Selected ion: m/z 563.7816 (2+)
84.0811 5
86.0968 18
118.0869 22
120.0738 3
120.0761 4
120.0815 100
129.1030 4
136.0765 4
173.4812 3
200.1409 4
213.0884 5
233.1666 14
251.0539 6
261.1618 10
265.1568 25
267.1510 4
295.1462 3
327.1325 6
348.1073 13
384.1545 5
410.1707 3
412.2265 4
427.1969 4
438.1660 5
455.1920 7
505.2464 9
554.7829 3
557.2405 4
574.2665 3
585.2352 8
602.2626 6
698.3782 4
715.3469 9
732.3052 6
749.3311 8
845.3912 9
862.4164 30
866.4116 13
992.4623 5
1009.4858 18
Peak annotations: 118.0869 y(1) +V, 265.1568 y(2) +F, 412.2265 y(3) +F, 866.4116 y(8), 261.1618 b(2) +FL, 715.3469 b(7), 862.4164 b(8) +F, 1009.4858 b(9) +F, 845.3912 b(8)-NH3, 992.4623 b(9)-NH3, 233.1666 a(2), 554.7829 p-H2O++, 213.0884 PD internal, 267.1510 FF-CO internal, 295.1462 FF internal, 327.1325 PDN internal, 384.1545 PDNG internal, 455.1920 PDNGA internal, 602.2626 PDNGAF internal, 86.0968 Imm-L/I, 120.0815 Imm-F
First choice: FLPDNGAFFV
P(correct): 0.90
Elemental formula: C56H75N11O14
Error: -0.8 ppm
Observed mass: 1125.549 Da
Residues whose order the peaks leave open: F1-L2, P3-A7

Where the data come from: Sample organism: Homo sapiens. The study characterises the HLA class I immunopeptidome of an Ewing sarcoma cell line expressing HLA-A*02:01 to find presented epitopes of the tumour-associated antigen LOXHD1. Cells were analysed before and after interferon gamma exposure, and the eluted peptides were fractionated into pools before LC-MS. Recorded for this sample: run type: fraction series; strain: SK-N-MC expressing HLA-A*02:01; material: cells; health: Ewing sarcoma; treatment: interferon gamma; dose: 100 IU/mL; time: 24 h; extract: HLA class I peptides (bb7.2 immunoprecipitation); fraction: 4. The peptides were measured without protease digestion. Spectra were recorded on Orbitrap Fusion using HCD fragmentation.